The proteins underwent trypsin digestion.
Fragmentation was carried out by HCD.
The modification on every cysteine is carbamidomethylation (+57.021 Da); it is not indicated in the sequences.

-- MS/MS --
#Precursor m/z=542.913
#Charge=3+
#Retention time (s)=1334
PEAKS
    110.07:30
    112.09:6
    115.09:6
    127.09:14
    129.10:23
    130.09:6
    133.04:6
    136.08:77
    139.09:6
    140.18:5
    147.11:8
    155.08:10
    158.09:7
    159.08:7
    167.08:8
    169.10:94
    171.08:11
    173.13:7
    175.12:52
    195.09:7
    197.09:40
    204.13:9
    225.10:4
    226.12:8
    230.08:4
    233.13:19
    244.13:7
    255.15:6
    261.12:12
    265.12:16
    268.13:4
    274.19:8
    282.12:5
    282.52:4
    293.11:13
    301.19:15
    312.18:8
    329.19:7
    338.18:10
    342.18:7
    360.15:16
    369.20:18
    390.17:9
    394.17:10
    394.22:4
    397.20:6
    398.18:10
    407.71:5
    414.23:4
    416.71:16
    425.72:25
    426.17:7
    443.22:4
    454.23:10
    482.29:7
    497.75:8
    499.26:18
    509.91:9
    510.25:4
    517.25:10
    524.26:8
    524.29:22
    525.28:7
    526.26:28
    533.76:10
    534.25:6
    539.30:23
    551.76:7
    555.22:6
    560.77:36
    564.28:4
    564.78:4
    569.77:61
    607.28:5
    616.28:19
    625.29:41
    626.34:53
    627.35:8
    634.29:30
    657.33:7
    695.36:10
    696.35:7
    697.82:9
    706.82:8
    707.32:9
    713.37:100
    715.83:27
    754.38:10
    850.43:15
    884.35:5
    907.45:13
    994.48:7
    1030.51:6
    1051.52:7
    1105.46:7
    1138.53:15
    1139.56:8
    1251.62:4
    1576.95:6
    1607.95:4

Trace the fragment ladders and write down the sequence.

Neutral precursor mass: 1625.717 Da, from m/z 542.913 at charge 3+.

The y ladder begins at 19.018 (water plus a proton) and is read from the C-terminus:
y1 175.12: +156.10 = R
y2 312.18: +137.06 = H
y3 369.20: +57.02 = G
y4 482.29: +113.09 = L/I
y5 539.30: +57.01 = G
y6 626.34: +87.04 = S
y7 713.37: +87.03 = S
y8 850.43: +137.06 = H
y9 907.45: +57.02 = G
y10 994.48: +87.03 = S
y12 1138.53: +144.05 = a gap that fits G + S (order open)
Remaining mass between the last y ion and MH+: 488.19 = an unresolved gap

b ladder (N-terminus first), start = proton (1.007):
b ion 197.09: +196.08 = an unresolved gap
b ion 360.15: +163.06 = Y

Between the cleavages of b 360.15 and y 1138.53, by the precursor mass: 129.05 = E

The steps fix [196.08]YE[144.05]SGHSSGLGHR, where a mass stands for residues that they leave open. Any L could be I.

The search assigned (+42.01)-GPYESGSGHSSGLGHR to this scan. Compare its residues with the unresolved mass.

196.08 Da is (+42.01)-GP, whose residues add up to 196.085.
144.05 Da is SG, whose residues add up to 144.053.
Whole peptide: calculated 1625.718 Da, measured 1625.717.

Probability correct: 99%
Ions assigned: 713.37 is y7+ | 169.10 is a2+ | 136.08 is immonium Y | 569.77 is y12++ | 626.34 is y6+ | 175.12 is y1+ | 625.29 is y13-H2O++ | 197.09 is b2+ | 560.77 is y12-H2O++ | 110.07 is immonium H | 634.29 is y13++ | 526.26 is y11++ | 715.83 is y14++ | 425.72 is y8++ | 539.30 is y5+ | 233.13 is y4-NH3++ | 369.20 is y3+ | 416.71 is y8-H2O++ | 265.12 is internal-YE-CO | 360.15 is b3+ | 850.43 is y8+ | 1138.53 is y12+ | 907.45 is y9+ | 293.11 is internal-YE | 261.12 is internal-PY | 454.23 is y9++ | 517.25 is y11-H2O++ | 695.36 is y7-H2O+ | 509.91 is y15+++ | 707.32 is y14-H2O++ M+1 | 390.17 is internal-PYE | 312.18 is y2+ | 497.75 is y10++ | 706.82 is y14-H2O++ | 482.29 is y4+ | 158.09 is y1-NH3+ | 195.09 is internal-GH | 994.48 is y10+ | 696.35 is y7-NH3+ | 112.09 is immonium R-NH3 | 282.12 is internal-SGH | 225.10 is internal-HS